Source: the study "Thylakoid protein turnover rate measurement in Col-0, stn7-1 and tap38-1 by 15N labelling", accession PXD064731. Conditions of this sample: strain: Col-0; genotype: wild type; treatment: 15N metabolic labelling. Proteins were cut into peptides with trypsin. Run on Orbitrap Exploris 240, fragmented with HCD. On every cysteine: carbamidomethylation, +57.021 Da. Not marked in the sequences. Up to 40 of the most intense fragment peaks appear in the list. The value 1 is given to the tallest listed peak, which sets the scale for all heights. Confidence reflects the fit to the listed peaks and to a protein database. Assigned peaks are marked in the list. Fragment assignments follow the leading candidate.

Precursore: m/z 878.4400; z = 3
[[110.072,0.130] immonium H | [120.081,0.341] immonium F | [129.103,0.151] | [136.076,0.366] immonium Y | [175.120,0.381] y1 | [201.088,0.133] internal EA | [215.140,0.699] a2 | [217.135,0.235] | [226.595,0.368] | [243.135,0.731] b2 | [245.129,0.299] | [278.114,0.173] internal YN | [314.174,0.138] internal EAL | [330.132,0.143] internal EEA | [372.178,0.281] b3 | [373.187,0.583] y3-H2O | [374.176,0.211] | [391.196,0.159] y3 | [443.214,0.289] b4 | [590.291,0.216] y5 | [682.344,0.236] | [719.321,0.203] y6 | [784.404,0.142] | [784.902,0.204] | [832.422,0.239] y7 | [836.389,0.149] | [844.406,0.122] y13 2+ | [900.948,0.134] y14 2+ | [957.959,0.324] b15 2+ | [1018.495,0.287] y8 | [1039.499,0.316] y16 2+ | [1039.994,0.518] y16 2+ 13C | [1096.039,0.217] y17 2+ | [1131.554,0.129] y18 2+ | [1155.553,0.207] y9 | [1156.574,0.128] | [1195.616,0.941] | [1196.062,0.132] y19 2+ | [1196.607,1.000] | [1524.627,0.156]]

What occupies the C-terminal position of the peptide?
R, that is, arginine.

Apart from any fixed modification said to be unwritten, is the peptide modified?
Modifications to report: none.

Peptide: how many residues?
Number of residues: 21.

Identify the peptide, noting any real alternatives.
LEEALYNIQFEQHWLEAQTDR
Conf.: 90%

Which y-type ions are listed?
y1, y3, y5, y6, y7, y8, y9, y13, y14, y16, y17, y18 and y19.

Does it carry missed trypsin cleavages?
It has none.

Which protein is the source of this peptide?
Transmembrane emp24 domain-containing protein p24beta2 (At3g07680, Q9S7M9), residues 141 to 161; it is shared, with other genes numbering 1.